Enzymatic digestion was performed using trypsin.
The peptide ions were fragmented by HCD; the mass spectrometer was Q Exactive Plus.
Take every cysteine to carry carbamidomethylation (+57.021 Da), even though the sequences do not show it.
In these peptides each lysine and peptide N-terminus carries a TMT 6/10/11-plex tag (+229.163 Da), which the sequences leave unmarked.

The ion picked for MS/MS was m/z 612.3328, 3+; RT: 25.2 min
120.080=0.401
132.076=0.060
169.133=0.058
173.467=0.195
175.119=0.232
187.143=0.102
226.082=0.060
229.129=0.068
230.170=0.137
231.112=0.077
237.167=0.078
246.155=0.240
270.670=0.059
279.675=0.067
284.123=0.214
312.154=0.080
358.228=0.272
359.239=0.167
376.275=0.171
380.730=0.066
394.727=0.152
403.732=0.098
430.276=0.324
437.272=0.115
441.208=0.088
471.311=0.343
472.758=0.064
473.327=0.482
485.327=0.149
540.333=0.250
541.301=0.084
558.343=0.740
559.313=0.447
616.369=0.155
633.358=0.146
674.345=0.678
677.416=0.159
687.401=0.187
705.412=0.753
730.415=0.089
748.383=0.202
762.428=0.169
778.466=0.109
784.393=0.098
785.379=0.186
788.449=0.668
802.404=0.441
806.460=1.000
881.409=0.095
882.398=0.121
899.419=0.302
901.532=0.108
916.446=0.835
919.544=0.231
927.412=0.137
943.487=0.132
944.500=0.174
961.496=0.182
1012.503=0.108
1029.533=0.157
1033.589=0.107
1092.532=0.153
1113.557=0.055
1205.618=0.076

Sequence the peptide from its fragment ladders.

Precursor m/z = 612.3328, charge = 3+, neutral mass = 1833.977 Da.

The y series goes from the C-terminus, and its starting value is water plus a proton (19.018):
y1 175.119: +156.101 = R
y2 246.155: +71.036 = A
y3 359.239: +113.084 = L/I
y4 430.276: +71.037 = A
y5 559.313: +129.037 = E
y6 674.345: +115.032 = D
y7 802.404: +128.059 = Q
y8 916.446: +114.042 = N
y9 1029.533: +113.087 = L/I
The whole peptide (MH+) lies 805.45 above the last y ion, matching a gap, left open

b ladder as read from the N-terminus, with a proton (1.007) as the base:
b1 358.228: +357.221 = Q with the terminal +229.16
b2 471.311: +113.083 = L/I
b3 558.343: +87.032 = S
b4 705.412: +147.069 = F
b5 806.460: +101.048 = T
b6 919.544: +113.084 = L/I
b7 1033.589: +114.045 = N

Calculated mass 1833.979 Da; matched peptide QLSFTLNQDEAIAR. Note that the steps do not separate L from I.

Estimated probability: 0.99
Fragment annotation: b5 at 806.460 | y8 at 916.446 | b4 at 705.412 | b3 at 558.343 | y6 at 674.345 | b5-H2O at 788.449 | y5 at 559.313 | y7 at 802.404 | immonium F at 120.080 | b2 at 471.311 | y4 at 430.276 | y8-NH3 at 899.419 | b1 at 358.228 | b3-H2O at 540.333 | y2 at 246.155 | y1 at 175.119 | b6 at 919.544 | b4-H2O at 687.401 | y7-NH3 at 785.379 | y3 at 359.239 | a4 at 677.416 | y9 at 1029.533 | tag ion at 230.170 | a5 at 778.466 | b6-H2O at 901.532 | y9-NH3 at 1012.503 | b7 at 1033.589 | y7-H2O at 784.393 | y2-NH3 at 229.129 | y10-NH3 at 1113.557